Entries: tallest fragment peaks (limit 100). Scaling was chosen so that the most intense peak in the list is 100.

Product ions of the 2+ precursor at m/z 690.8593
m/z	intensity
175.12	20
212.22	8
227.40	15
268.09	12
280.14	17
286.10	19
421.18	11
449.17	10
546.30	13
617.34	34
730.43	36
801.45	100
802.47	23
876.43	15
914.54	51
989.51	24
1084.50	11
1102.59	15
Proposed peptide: DTSYIALASNAVR
Probability: 99%
Mods: none
Mass error: -0.3 ppm
Matched intensity: 65%
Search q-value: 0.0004
Residues whose order the peaks leave open: D1-Y4, S9-V12
Peaks accounted for: 175.12 y1, 546.30 y5, 617.34 y6, 730.43 y7, 801.45 y8, 914.54 y9, 286.10 b3-H2O, 449.17 b4-H2O

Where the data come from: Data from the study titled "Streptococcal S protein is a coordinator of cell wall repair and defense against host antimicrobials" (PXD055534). Taxonomy: Streptococcus pneumoniae D39. Protease: trypsin. Measured on Orbitrap Exploris 480.